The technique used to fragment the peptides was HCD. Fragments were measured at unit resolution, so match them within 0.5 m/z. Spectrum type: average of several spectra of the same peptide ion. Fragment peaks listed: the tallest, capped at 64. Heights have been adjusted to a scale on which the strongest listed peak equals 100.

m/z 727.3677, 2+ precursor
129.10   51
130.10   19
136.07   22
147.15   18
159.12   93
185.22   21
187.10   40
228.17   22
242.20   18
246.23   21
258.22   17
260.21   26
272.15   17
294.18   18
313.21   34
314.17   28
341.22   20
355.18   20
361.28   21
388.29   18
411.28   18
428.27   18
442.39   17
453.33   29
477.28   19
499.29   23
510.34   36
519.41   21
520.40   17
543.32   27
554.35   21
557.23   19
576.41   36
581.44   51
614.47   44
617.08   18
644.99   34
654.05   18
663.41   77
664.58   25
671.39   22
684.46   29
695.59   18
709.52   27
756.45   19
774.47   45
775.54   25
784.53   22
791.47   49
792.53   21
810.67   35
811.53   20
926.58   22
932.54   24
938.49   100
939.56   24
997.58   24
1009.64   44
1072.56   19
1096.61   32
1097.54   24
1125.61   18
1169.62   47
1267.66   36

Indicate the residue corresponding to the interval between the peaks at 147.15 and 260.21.
For a gap of 113.06, the match is leucine or isoleucine (L/I), with residue mass 113.08.

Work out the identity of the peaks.
y1 (147.15), y2 (260.21), y3 (361.28), y5 (519.41), y6 (576.41), y7 (663.41), y8 (791.47), y9 (938.49), y10 (1009.64), y11 (1096.61), y13 (1267.66), b2 (187.10), y1-H2O (129.10), y2-H2O (242.20), b4-NH3 (341.22), b5-NH3 (428.27), b6-NH3 (499.29), a2 (159.12), y8-NH3 or b8-NH3 (774.47), y7 13C (664.58), y8 13C (792.53), y9 13C (939.56), y11 13C (1097.54)

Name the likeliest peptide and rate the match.
SVGNSAFQSGGTTLK (high, 99%)